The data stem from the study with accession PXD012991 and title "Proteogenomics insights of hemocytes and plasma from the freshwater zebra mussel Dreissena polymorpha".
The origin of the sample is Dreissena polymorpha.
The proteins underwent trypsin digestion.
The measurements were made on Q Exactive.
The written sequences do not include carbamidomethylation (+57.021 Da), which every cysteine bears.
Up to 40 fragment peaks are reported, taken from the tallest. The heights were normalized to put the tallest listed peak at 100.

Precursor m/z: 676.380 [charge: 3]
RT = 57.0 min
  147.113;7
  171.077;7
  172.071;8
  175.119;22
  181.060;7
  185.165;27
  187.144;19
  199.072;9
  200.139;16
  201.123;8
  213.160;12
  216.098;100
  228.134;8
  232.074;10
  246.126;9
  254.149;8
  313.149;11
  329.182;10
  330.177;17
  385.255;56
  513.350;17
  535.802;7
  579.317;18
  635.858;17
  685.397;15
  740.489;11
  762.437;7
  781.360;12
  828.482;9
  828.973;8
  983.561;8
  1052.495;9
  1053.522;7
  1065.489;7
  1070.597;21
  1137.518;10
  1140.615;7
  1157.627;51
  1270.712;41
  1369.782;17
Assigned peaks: 175.119 = y1 +R, 385.255 = y3 +PL, 513.350 = y4 +K, 983.561 = y8, 1070.597 = y9 +S, 535.802 = y9 2+, 1157.627 = y10 +S, 579.317 = y10 2+, 1270.712 = y11 +L, 635.858 = y11 2+, 1369.782 = y12 +V, 685.397 = y12 2+, 216.098 = b2 +TN, 329.182 = b3 +I, 762.437 = y13-NH3 2+, 199.072 = b2-NH3, 185.165 = int. VL-CO, 200.139 = int. NI-CO, 201.123 = int. IS, 213.160 = int. VL, 228.134 = int. NI, 330.177 = int. SAK[Carbamyl]
Candidate: TNISAK[Carbamyl]VLSSNENLKPLR - probable
PTMs: carbamylation on K6
Monoisotopic mass: 2026.1171 Da
Bonds covered: 10 of 17
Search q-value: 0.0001
From protein: SAM-dependent MTase RsmB/NOP-type domain-containing protein (DPMN_169396, A0A9D4IC68)
Protein positions: 126-143
Observed mass: 2026.118 Da
Stretches of unproven order: T1-N2, S4-K6, N11-L14, P16-L17